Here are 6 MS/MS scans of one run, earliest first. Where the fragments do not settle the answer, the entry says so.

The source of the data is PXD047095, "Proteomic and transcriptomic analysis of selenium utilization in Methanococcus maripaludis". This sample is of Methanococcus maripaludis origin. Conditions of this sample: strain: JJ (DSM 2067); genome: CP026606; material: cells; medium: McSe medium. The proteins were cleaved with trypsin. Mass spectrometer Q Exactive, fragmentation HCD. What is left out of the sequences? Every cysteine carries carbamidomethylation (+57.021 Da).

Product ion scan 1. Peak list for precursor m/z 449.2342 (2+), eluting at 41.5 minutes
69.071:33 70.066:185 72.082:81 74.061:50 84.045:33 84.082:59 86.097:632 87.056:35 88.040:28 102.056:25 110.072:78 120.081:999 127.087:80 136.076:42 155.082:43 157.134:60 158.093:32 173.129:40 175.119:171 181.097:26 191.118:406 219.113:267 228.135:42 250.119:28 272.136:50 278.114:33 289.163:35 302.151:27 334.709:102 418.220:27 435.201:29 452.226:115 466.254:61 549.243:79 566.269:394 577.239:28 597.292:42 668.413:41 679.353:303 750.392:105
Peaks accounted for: y_1 = 175.119; y_2 = 289.163; y_3 = 452.226; y_4 = 566.269; y_5 = 679.353; y_6 = 750.392; b_2 = 219.113; y_1-NH3 = 158.093; y_2-NH3 = 272.136; y_3-NH3 = 435.201; y_4-NH3 = 549.243; a_2 = 191.118; int. IN = 228.135; int. NY-CO = 250.119; int. NY = 278.114; imm(L/I) = 86.097; imm(N) = 87.056; imm(F) = 120.081; imm(Y) = 136.076
Assignment: FAINYNR
ID confidence: confident, 99%
Other candidates: none in contention
Molecular formula: C41H60N12O11
Error: +3.8 ppm
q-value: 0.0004
Protein's organism: Methanococcus maripaludis
Measured neutral mass: 896.454 Da

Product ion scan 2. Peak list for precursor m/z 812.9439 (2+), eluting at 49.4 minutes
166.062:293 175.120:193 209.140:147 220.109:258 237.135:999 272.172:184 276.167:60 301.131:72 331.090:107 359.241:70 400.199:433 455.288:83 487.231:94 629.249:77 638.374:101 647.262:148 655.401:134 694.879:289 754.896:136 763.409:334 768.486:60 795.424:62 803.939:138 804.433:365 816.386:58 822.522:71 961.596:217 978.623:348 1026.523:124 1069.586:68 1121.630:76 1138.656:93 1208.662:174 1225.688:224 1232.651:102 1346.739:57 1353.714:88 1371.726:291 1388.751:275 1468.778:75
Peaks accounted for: y_1 = 175.120; y_2 = 272.172; y_6 = 655.401; y_7 = 768.486; y_9 = 978.623; y_10 = 1138.656; y_11 = 1225.688; y_12 = 1388.751; y_12++ = 694.879; y_13++ = 763.409; b_2 = 237.135; b_3 = 400.199; b_4 = 487.231; b_5 = 647.262; b_12 = 1353.714; y_6-NH3 = 638.374; y_9-NH3 = 961.596; y_10-NH3 = 1121.630; y_11-NH3 = 1208.662; y_12-NH3 = 1371.726; y_13-NH3++ = 754.896; b_5-H2O = 629.249; a_2 = 209.140; p-H2O++ = 803.939; p-NH3++ = 804.433; int. HY = 301.131
Assignment: VHYSCPIIGGIRPR
ID confidence: confident, 99%
Other candidates: none in contention
Molecular formula: C72H117N23O18S
Error: +4.0 ppm
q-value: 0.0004
Measured neutral mass: 1623.873 Da

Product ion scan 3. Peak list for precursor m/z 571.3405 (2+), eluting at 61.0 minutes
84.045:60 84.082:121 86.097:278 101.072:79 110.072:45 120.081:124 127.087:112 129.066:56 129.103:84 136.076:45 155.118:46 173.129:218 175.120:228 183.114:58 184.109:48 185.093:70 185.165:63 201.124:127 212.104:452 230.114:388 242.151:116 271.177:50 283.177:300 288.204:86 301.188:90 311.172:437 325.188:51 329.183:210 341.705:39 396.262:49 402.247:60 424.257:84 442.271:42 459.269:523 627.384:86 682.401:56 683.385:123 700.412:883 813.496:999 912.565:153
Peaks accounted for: y_1 = 175.120; y_2 = 288.204; y_3 = 402.247; y_4 = 459.269; y_6 = 700.412; y_7 = 813.496; y_8 = 912.565; b_2 = 129.066; b_3 = 230.114; b_4 = 329.183; b_5 = 442.271; y_2-NH3 = 271.177; y_6-NH3 = 683.385; b_3-H2O = 212.104; b_4-H2O = 311.172; b_5-H2O = 424.257; a_2 = 101.072; a_4 = 301.188; int. TV-CO = 173.129; int. TV-H2O = 183.114; int. TV = 201.124; int. IQ = 242.151; imm(Q-NH3) = 84.045; imm(L/I) = 86.097
Assignment: GATVIQLGNLR
ID confidence: confident, 99%
Other candidates: none in contention
Molecular formula: C49H88N16O15
Error: +4.3 ppm
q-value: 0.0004
Measured neutral mass: 1140.666 Da

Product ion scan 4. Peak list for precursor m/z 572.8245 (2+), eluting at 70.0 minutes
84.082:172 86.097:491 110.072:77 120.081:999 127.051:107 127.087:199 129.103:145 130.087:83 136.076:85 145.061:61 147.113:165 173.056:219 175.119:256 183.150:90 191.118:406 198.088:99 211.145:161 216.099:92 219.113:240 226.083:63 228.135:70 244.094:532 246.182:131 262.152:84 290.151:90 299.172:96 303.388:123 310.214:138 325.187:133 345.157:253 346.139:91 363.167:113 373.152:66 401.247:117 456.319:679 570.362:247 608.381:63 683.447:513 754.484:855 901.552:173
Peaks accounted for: y_1 = 147.113; y_2 = 246.182; y_4 = 456.319; y_5 = 570.362; y_6 = 683.447; y_7 = 754.484; y_8 = 901.552; b_2 = 173.056; b_3 = 244.094; y_1-H2O = 129.103; y_1-NH3 = 130.087; b_3-H2O = 226.083; b_4-H2O = 373.152; a_2 = 145.061; a_3 = 216.099; int. PL-CO = 183.150; int. AF-CO = 191.118; int. PL = 211.145; int. AF = 219.113; int. LN = 228.135; int. AFA = 290.151; int. ALN = 299.172; int. PLV = 310.214; int. LNP = 325.187; imm(K-NH3) = 84.082; imm(L/I) = 86.097; imm(F) = 120.081
Assignment: GDAFALNPLVK
ID confidence: confident, 99%
Other candidates: none in contention
Molecular formula: C53H85N13O15
Error: +4.9 ppm
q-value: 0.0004
Measured neutral mass: 1143.634 Da

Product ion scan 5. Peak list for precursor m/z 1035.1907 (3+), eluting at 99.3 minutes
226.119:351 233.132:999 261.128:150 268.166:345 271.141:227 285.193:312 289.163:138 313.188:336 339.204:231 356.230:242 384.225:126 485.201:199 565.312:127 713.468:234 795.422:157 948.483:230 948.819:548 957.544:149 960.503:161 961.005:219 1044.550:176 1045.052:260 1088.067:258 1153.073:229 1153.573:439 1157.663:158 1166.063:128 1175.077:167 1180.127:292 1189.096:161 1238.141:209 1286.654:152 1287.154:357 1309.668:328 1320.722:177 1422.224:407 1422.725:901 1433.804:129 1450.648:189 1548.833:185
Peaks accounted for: y_6 = 713.468; y_8 = 957.544; y_10 = 1157.663; y_11 = 1320.722; y_12 = 1433.804; y_13 = 1548.833; y_16++ = 960.503; y_18++ = 1044.550; y_19++ = 1088.067; y_21++ = 1180.127; y_24++ = 1309.668; y_26++ = 1422.224; y_26+++ = 948.483; b_2 = 261.128; a_2 = 233.132; int. LAQ = 313.188; int. IPQ = 339.204; int. PQGSD = 485.201; y_26+++ isotope = 948.819; y_16++ isotope = 961.005; y_18++ isotope = 1045.052; y_26++ isotope = 1422.725
Assignment: M[Oxidation]IPQGSDAISPAPHHDIYSIEDLAQLIR
ID confidence: fairly confident, 90%
Other candidates: none in contention
Molecular formula: C136H215N37O44S
Error: +1.9 ppm
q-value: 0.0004
Measured neutral mass: 3102.550 Da

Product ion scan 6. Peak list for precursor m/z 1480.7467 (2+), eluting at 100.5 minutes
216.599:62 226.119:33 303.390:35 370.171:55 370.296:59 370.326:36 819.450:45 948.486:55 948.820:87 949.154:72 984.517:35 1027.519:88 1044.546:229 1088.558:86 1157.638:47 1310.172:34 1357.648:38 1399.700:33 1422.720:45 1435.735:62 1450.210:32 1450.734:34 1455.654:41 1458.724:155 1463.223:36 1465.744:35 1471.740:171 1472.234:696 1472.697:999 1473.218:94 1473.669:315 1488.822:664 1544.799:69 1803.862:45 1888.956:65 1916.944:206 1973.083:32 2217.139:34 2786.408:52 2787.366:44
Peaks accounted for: y_10 = 1044.546; y_11 = 1157.638; y_14 = 1488.822; y_21 = 2217.139; b_12 = 1357.648; b_16 = 1803.862; b_17 = 1916.944; b_26 = 2786.408; y_10-NH3 = 1027.519; y_26-NH3 = 2787.366; b_13-NH3 = 1455.654; a_17 = 1888.956; p-H2O++ = 1471.740; p-NH3++ = 1472.234
Assignment: RYGGFYGPTCVVDFALIPGSTSNIVNR
ID confidence: tentative, 60%
Other candidates: none in contention
Measured neutral mass: 2959.479 Da